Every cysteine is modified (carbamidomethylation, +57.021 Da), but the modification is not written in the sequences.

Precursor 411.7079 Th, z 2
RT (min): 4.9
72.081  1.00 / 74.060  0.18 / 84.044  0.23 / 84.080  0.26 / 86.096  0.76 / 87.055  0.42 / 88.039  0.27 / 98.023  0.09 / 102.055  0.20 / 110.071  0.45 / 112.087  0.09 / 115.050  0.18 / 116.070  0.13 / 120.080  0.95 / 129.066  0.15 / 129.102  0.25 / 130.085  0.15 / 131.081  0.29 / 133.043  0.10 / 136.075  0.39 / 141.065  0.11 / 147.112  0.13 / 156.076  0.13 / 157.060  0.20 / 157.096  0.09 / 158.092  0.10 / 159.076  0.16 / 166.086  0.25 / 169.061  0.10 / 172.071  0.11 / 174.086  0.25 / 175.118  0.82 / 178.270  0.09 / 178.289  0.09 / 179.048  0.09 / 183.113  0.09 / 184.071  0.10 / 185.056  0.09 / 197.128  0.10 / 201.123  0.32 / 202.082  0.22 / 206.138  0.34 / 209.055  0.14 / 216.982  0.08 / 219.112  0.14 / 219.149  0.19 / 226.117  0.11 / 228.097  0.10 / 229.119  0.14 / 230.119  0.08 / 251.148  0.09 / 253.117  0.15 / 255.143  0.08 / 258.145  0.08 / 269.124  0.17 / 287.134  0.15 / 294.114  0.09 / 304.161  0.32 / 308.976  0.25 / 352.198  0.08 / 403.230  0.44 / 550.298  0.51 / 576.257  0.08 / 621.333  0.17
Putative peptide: NSAFVER (0.99)
Monoisotopic mass: 821.4032 Da
Error: -2.3 ppm
Explained intensity: 43%
Bonds covered: 5 of 6
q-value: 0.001
Observed mass: 821.401 Da
Termini: one end was not made by the enzyme
Peak annotations:
72.081  1.00 [Imm-V] / 74.060  0.18 [?] / 84.044  0.23 [Imm-E-H2O] / 84.080  0.26 [?] / 86.096  0.76 [?] / 87.055  0.42 [a1] / 88.039  0.27 [?] / 98.023  0.09 [?] / 102.055  0.20 [Imm-E] / 110.071  0.45 [?] / 112.087  0.09 [Imm-R-NH3] / 115.050  0.18 [?] / 116.070  0.13 [?] / 120.080  0.95 [Imm-F] / 129.066  0.15 [?] / 129.102  0.25 [?] / 130.085  0.15 [?] / 131.081  0.29 [?] / 133.043  0.10 [?] / 136.075  0.39 [?] / 141.065  0.11 [?] / 147.112  0.13 [?] / 156.076  0.13 [?] / 157.060  0.20 [?] / 157.096  0.09 [?] / 158.092  0.10 [y1-NH3] / 159.076  0.16 [?] / 166.086  0.25 [?] / 169.061  0.10 [?] / 172.071  0.11 [?] / 174.086  0.25 [a2] / 175.118  0.82 [y1] / 178.270  0.09 [?] / 178.289  0.09 [?] / 179.048  0.09 [?] / 183.113  0.09 [?] / 184.071  0.10 [b2-H2O] / 185.056  0.09 [b2-NH3] / 197.128  0.10 [?] / 201.123  0.32 [?] / 202.082  0.22 [b2] / 206.138  0.34 [?] / 209.055  0.14 [?] / 216.982  0.08 [?] / 219.112  0.14 [?] / 219.149  0.19 [?] / 226.117  0.11 [?] / 228.097  0.10 [?] / 229.119  0.14 [?] / 230.119  0.08 [?] / 251.148  0.09 [?] / 253.117  0.15 [?] / 255.143  0.08 [?] / 258.145  0.08 [?] / 269.124  0.17 [?] / 287.134  0.15 [y2-NH3] / 294.114  0.09 [?] / 304.161  0.32 [y2] / 308.976  0.25 [?] / 352.198  0.08 [?] / 403.230  0.44 [y3] / 550.298  0.51 [y4] / 576.257  0.08 [?] / 621.333  0.17 [y5]

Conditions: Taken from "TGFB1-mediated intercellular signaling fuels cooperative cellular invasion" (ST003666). The sample analysed here came from Homo sapiens. Conditioned media from leader and follower cultures; label-free LC-MS/MS proteomics on Orbitrap Fusion Lumos, searched against human UniProtKB/Swiss-Prot. The peptides come from proteins digested with trypsin. Acquired on Thermo Orbitrap Fusion Lumos Tribrid with HCD.